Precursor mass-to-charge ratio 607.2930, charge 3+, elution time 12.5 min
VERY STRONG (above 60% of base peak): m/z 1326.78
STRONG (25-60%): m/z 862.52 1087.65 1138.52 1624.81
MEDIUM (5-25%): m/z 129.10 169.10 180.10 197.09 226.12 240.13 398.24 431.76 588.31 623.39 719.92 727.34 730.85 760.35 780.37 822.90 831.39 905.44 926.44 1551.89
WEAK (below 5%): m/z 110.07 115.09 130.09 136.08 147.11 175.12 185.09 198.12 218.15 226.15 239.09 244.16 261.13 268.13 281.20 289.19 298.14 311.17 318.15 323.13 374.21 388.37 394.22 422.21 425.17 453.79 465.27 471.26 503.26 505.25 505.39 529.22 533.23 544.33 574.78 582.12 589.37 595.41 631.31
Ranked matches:
1. IM[Oxidation]VANHPDSGGSSYVAAK - 0.90
Calculated mass: 1818.8570 Da
Matched intensity: 20%
Cleavages seen: 7 of 17
Observed mass: 1818.857 Da
Residues the ladder does not order: I1-M2, A4-H6, P7-D8, S9-V15
Annotated peaks: 1138.52 y12; 780.37 y16++; 926.44 y10; 730.85 y15++; 129.10 y1-H2O; 289.19 y3; 261.13 b2; 136.08 immonium Y; 147.11 y1; 110.07 immonium H; 218.15 y2; 130.09 y1-NH3; 311.17 y6-NH3++

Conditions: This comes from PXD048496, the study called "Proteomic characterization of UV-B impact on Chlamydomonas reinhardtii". The biological source of the sample is Chlamydomonas reinhardtii. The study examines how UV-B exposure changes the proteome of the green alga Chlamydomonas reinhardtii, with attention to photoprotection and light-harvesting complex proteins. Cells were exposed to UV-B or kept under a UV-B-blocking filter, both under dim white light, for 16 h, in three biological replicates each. The digestion used trypsin. The data come from Q Exactive HF.